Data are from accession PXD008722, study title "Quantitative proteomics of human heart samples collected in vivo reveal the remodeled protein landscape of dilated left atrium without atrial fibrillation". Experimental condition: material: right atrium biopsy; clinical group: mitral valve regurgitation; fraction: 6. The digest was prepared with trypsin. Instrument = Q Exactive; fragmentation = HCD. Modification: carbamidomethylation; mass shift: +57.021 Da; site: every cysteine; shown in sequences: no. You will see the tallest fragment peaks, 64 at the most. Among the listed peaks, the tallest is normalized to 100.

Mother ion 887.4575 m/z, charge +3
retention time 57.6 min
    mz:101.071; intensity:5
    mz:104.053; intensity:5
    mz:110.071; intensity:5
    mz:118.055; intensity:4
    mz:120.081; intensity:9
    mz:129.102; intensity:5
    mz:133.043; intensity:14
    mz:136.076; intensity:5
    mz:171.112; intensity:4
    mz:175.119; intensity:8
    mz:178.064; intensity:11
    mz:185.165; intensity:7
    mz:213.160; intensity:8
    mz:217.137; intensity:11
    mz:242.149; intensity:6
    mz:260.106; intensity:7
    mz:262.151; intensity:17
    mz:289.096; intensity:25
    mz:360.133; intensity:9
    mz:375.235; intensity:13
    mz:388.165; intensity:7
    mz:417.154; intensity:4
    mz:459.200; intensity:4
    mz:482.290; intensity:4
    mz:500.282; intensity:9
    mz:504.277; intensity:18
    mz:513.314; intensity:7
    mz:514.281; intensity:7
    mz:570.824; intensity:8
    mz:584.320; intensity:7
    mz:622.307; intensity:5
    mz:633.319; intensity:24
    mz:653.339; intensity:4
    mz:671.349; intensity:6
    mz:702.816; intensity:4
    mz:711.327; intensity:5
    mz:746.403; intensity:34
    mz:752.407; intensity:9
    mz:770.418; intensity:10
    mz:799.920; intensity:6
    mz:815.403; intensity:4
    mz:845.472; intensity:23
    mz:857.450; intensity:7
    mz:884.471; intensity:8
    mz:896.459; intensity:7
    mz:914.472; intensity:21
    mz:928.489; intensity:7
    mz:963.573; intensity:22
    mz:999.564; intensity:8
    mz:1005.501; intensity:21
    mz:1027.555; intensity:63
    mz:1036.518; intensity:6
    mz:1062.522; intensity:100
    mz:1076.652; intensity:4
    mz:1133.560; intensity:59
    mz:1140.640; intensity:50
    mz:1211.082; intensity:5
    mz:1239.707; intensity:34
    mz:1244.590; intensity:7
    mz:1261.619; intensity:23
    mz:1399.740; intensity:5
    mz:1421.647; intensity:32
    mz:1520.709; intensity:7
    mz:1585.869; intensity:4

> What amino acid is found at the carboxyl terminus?
Arginine (R)

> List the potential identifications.
VLSFHSVSGILVCQAGCVLEELSR
Reliability: very strong

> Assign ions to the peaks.
1062.522 = y9, 1027.555 = b10, 1133.560 = y10, 1140.640 = b11, 1239.707 = b12, 746.403 = y6, 1421.647 = y12, 289.096 = int(CQ), 633.319 = y5, 1261.619 = y11, 845.472 = y7, 914.472 = b9, 1005.501 = y8, 504.277 = y4, 262.151 = y2, 133.043 = immonium C(cam), 375.235 = y3, 770.418 = b7, 120.081 = immonium F, 360.133 = int(CQA), 752.407 = b7-H2O, 175.119 = y1, 999.564 = a10, 570.824 = b11^2, 213.160 = b2, 514.281 = b10^2, 857.450 = b8, 1244.590 = y11-NH3, 388.165 = int(VCQ), 185.165 = a2, 896.459 = b9-H2O, 1520.709 = y13, 584.320 = b5, 260.106 = int(VC), 671.349 = b6, 799.920 = b15^2, 711.327 = y12^2, 622.307 = y11-H2O^2, 101.071 = immonium Q, 1399.740 = b13, 110.071 = immonium H, 702.816 = y12-NH3^2, 417.154 = int(CQAG), 653.339 = b6-H2O, 171.112 = int(GI), 459.200 = int(SFHS)